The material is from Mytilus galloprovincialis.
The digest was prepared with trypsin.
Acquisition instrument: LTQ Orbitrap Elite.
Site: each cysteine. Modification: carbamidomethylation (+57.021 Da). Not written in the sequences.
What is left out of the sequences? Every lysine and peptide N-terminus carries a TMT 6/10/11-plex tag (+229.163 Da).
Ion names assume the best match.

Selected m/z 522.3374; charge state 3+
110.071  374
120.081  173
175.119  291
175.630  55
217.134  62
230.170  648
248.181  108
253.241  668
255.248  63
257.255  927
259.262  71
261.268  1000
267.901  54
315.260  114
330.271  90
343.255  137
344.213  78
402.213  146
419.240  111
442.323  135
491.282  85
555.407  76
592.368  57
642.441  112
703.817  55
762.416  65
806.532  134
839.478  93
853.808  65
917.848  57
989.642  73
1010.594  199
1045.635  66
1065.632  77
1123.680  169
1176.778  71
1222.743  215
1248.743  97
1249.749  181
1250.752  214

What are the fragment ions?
[(175.119, "y1+"), (419.240, "y3+"), (1010.594, "y6+"), (1123.680, "y7+"), (1222.743, "y8+"), (343.255, "b1+"), (442.323, "b2+"), (555.407, "b3+"), (642.441, "b4+"), (402.213, "y3-NH3+"), (315.260, "a1+"), (592.368, "int. SFK"), (120.081, "imm. F"), (230.170, "cleaved tag")]

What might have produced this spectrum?
IVISFKPFR
Confidence: very high
Alternatives: nothing close

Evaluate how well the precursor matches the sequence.
A theoretical m/z of 522.3375 puts the error at -0.2 ppm.

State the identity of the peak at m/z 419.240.
Ion y3+ is the peak at m/z 419.240: the last 3 residues (PFR), charge 1+.